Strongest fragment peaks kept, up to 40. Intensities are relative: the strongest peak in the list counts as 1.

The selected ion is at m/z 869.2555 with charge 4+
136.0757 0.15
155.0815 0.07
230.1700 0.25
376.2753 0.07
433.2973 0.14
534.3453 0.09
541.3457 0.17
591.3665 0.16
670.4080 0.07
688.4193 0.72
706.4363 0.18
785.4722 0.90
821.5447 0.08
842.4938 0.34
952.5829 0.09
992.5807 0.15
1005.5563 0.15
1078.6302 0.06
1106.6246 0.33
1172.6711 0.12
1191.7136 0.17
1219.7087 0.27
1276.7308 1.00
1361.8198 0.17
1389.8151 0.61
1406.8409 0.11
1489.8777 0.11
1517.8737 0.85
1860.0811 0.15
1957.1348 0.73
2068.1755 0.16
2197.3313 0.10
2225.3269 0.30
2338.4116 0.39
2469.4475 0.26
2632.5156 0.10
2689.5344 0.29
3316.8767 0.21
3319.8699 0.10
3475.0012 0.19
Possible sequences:
#1 (+229.16)-EK(+229.16)FENLGIQPPK(+229.16)GVLMYGPPGTGK(+229.16): 98%
Chemical formula: C149[13C]16H265N33[15N]4O41S
Precursor mass error: +0.0 ppm
Backbone bonds with an ion: 17 of 23
Protein: 26S proteasome regulatory subunit 6A (PSMC3, P17980)
Position in protein: 210-233
Observed mass: 3472.993 Da
Order not fixed by the main ion series: E1-E4, P11-V14
Labelled peaks: 376.28 = y1 | 433.30 = y2 | 534.35 = y3 | 591.37 = y4 | 688.42 = y5 | 785.47 = y6 | 842.49 = y7 | 1005.56 = y8 | 1860.08 = y14 | 1957.13 = y15 | 992.58 = b4 | 1106.62 = b5 | 1219.71 = b6 | 1276.73 = b7 | 1389.82 = b8 | 1517.87 = b9 | 2225.33 = b14 | 2338.41 = b15 | 2469.45 = b16 | 2632.52 = b17 | 2689.53 = b18 | 670.41 = y5-H2O | 2068.18 = y16-NH3 | 1078.63 = a5 | 1191.71 = a6 | 1361.82 = a8 | 1489.88 = a9 | 2197.33 = a14 | 155.08 = int GP | 821.54 = int PPK(+229.16)GVL | 136.08 = immonium Y | 230.17 = tag ion

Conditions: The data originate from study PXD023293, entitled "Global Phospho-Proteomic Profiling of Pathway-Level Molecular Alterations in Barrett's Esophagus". Sample source (organism): Homo sapiens. Sample details: material: esophageal biopsy; multiplexed: Barrett's esophagus, paired adjacent normal and non-Barrett's control biopsies. The protease here was trypsin. Source instrument: Q Exactive HF-X. Fragment peaks have been charge-reduced to 1+ wherever their charge could be determined.